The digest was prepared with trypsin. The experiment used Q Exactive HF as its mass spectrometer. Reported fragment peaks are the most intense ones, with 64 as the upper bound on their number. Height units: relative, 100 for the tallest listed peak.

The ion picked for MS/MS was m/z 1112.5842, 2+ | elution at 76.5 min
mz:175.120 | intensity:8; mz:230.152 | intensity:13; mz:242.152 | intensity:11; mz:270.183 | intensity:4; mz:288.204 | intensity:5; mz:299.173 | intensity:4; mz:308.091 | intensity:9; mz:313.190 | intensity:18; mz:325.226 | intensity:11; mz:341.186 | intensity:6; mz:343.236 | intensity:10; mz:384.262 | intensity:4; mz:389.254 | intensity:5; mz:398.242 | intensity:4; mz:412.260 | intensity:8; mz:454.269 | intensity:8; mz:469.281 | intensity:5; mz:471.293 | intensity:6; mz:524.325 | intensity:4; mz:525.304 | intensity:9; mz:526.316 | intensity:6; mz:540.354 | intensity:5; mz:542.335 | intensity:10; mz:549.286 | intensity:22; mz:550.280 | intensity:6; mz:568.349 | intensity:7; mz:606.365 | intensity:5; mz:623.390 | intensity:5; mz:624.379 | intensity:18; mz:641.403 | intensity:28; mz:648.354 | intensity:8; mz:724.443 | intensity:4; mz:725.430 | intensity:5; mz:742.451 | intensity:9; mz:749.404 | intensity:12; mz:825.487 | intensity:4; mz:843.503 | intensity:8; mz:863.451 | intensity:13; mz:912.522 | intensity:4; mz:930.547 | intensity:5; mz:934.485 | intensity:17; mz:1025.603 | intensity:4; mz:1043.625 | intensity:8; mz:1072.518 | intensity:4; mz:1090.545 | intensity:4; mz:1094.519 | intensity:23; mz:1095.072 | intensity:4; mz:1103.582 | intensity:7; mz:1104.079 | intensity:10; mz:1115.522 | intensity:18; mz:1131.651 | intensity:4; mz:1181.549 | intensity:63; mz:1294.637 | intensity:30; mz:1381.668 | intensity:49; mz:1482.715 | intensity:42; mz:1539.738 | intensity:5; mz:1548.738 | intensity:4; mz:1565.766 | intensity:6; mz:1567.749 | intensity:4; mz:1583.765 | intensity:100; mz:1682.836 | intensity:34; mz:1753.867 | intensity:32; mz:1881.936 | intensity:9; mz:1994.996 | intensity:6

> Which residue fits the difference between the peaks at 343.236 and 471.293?
Subtraction gives 128.057, which matches the residue mass of glutamine (Q) (128.059).

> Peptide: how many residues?
It has 20 residues.

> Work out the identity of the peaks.
y1 = 175.120; y2 = 288.204; y3 = 389.254; y4 = 549.286; y5 = 648.354; y6 = 749.404; y7 = 863.451; y8 = 934.485; y9 = 1094.519; y10 = 1181.549; y11 = 1294.637; y12 = 1381.668; y13 = 1482.715; y14 = 1583.765; y15 = 1682.836; y16 = 1753.867; y17 = 1881.936; b2 = 230.152; b3 = 343.236; b4 = 471.293; b5 = 542.335; b6 = 641.403; b7 = 742.451; b8 = 843.503; b10 = 1043.625; y14-18 = 1565.766; b3-18 = 325.226; b4-17 = 454.269; b5-18 = 524.325; b5-17 = 525.304; b6-18 = 623.390; b6-17 = 624.379; b7-18 = 724.443; b7-17 = 725.430; b8-18 = 825.487; b9-18 = 912.522; b10-18 = 1025.603; precursor-18^2 = 1103.582; precursor-17^2 = 1104.079; internal-LQ = 242.152; internal-QAV = 299.173; internal-LQA = 313.190; internal-LQAV = 412.260

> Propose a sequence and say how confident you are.
* TKLQAVTTSLSC[Carbamidomethyl]ANTVC[Carbamidomethyl]TLR (secure)

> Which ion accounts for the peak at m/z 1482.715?
At m/z 1482.715: y13, corresponding to the last 13 residues (TSLSCANTVCTLR), charge 1+.

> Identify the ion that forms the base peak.
m/z 1583.765 is identified as y14, representing the last 14 residues (TTSLSCANTVCTLR), charge 1+.

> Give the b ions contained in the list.
b2, b3, b4, b5, b6, b7, b8 and b10.